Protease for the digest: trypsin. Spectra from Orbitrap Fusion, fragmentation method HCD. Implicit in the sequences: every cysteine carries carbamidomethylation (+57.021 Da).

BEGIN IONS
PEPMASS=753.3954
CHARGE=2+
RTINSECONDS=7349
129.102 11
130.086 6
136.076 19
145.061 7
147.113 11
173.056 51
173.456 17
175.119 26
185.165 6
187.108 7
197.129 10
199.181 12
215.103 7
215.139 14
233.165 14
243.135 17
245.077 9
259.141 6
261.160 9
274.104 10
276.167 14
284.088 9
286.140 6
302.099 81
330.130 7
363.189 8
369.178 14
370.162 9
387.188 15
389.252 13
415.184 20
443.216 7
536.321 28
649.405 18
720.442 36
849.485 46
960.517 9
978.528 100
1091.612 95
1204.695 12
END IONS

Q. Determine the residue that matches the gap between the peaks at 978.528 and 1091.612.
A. Difference 113.084, in line with leucine or isoleucine (L/I) (residue mass 113.084).

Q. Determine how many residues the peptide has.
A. The peptide has 13 residues.

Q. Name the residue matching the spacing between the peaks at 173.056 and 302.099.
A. The difference is 129.043, which corresponds to glutamate (E), residue mass 129.043.

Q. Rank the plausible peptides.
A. GDEIIEEALFLTR (confident)

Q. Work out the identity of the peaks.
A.
  978.528 y8+
  1091.612 y9+
  302.099 b3+
  173.056 b2+
  849.485 y7+
  720.442 y6+
  536.321 y4+
  175.119 y1+
  415.184 b4+
  649.405 y5+
  243.135 EI internal
  387.188 a4+
  233.165 LF-CO internal
  276.167 y2+
  215.139 LT internal
  389.252 y3+
  1204.695 y10+
  274.104 a3+
  197.129 LT-H2O internal
  960.517 y8-H2O+
  284.088 b3-H2O+
  261.160 LF internal
  245.077 DE internal
  443.216 IEEA internal
  145.061 a2+
  330.130 EEA internal
  259.141 y2-NH3+

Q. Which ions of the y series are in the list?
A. y1, y2, y3, y4, y5, y6, y7, y8, y9 and y10.

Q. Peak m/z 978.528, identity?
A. The ion y8+ accounts for m/z 978.528: the last 8 residues (EEALFLTR), charge 1+.

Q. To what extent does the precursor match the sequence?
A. The mass error is -0.7 ppm, as the calculated m/z is 753.3959.

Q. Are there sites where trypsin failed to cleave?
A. No site was missed.